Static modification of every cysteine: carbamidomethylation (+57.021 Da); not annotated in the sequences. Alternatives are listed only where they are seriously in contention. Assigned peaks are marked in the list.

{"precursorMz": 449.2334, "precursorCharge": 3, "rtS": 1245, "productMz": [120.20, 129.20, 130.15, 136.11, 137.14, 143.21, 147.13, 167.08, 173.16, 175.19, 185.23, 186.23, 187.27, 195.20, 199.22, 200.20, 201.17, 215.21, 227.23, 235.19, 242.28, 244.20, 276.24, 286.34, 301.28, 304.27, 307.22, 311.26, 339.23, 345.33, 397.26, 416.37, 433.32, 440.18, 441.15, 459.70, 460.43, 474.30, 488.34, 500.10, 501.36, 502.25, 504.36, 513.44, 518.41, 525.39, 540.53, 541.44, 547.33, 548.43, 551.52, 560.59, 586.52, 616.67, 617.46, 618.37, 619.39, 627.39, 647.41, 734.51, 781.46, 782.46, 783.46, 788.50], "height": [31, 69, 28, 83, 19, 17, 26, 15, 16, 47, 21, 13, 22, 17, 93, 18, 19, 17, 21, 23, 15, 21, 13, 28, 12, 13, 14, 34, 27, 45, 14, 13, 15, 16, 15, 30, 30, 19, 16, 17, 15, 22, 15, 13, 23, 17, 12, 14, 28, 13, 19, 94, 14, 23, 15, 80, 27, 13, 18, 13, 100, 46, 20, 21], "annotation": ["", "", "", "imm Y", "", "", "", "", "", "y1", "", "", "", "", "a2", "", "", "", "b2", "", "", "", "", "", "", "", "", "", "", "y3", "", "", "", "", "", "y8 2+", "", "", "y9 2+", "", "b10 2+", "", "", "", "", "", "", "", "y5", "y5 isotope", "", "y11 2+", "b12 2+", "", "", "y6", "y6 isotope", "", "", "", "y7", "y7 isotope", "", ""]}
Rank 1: LIGSGHYASDAVR
ID confidence: secure
Mods: none; Elemental formula: C58H92N18O19; Calculated mass: 1344.6786 Da; Intensity explained: 44%; Bonds covered: 8 of 12; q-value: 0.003; From protein: Spectrin alpha chain (A0A913XIN2); Residues: 537-549; Measured neutral mass: 1344.678 Da

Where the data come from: The sample is from Exaiptasia diaphana. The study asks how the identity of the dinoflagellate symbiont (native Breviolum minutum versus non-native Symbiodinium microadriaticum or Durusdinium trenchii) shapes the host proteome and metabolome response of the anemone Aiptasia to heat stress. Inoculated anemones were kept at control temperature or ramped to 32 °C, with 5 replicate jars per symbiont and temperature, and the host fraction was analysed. Enzymatic digestion was performed using trypsin. Note that the data were acquired on Orbitrap Fusion Lumos with HCD fragmentation. Low-resolution MS/MS; allow 0.5 m/z on fragment masses.